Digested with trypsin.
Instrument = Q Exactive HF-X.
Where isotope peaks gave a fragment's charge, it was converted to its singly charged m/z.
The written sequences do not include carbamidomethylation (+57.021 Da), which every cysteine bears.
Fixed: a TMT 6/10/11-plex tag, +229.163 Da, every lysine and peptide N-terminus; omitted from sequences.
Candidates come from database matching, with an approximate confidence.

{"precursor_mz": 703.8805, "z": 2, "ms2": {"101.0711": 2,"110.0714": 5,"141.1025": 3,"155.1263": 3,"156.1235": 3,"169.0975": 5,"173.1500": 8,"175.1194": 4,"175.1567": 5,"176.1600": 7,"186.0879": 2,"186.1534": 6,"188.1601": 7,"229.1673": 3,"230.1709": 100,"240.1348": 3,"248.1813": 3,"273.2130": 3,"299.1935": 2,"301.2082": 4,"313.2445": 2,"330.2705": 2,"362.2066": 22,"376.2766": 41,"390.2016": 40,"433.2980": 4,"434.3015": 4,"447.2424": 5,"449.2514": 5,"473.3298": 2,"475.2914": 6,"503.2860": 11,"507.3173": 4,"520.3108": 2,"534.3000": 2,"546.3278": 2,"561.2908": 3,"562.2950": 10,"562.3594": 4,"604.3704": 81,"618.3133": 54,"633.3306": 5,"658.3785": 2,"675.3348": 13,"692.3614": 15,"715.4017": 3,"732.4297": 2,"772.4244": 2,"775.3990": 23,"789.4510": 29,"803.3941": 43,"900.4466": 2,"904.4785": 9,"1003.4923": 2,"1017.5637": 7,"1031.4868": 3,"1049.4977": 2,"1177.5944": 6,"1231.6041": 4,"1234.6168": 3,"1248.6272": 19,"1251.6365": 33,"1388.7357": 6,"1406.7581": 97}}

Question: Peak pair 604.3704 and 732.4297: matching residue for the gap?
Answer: With a residue mass of 128.0586, glutamine (Q) matches the gap of 128.0593.

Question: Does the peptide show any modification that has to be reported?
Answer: None.

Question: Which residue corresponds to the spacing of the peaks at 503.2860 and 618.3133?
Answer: The spacing comes out at 115.0273. That corresponds to aspartate (D), residue mass 115.0269.

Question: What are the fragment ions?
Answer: 376.2766 y1+ +K | 507.3173 y2+ +M | 604.3704 y3+ +P | 732.4297 y4+ +Q | 789.4510 y5+ +G | 904.4785 y6+ +D | 1017.5637 y7+ +L | 390.2016 b1+ +C | 503.2860 b2+ +L | 618.3133 b3+ +D | 675.3348 b4+ +G | 803.3941 b5+ +Q | 900.4466 b6+ +P | 1031.4868 b7+ +M | 715.4017 y4-NH3+ | 772.4244 y5-NH3+ | 362.2066 a1+ | 475.2914 a2+ | 775.3990 a5+ | 1003.4923 a7+ | 1406.7581 p+ | 186.0879 int(GQ) | 101.0711 immonium Q | 230.1709 whole tag

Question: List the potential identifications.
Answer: CLDGQPMK - 0.99

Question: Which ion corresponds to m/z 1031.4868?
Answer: Ion: b7+. m/z: 1031.4868. Corresponds to the first 7 residues (CLDGQPM), charge 1+.

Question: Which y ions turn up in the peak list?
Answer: y1, y2, y3, y4, y5, y6 and y7.

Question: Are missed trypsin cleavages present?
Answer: The peptide contains none.

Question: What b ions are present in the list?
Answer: b1, b2, b3, b4, b5, b6 and b7.